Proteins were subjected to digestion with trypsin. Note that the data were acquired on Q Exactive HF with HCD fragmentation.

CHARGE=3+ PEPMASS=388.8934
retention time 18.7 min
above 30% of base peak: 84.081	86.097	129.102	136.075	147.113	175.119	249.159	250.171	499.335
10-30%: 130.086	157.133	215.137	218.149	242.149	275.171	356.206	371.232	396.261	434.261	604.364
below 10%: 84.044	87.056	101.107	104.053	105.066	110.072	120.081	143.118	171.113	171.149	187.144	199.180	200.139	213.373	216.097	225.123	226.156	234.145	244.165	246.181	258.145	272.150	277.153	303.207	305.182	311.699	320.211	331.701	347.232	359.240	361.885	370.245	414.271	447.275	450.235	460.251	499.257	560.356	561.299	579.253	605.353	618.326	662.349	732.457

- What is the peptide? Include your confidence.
  KAITM[Oxidation]GISTVK
Estimated confidence: 0.99
Not ruled out: none in contention

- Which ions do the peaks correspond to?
  84.081 [Imm-K-NH3]; 86.097 [Imm-L/I]; 101.107 [a1+]; 104.053 [Imm-M]; 129.102 [y1-H2O+]; 130.086 [y1-NH3+]; 147.113 [y1+]; 200.139 [b2+]; 246.181 [y2+]; 258.145 [internal GIS]; 272.150 [b5-H2O++]; 347.232 [y3+]; 396.261 [b4-H2O+]; 414.271 [b4+]; 434.261 [y4+]; 460.251 [b9++]; 561.299 [b5+]; 604.364 [y6+]; 618.326 [b6+]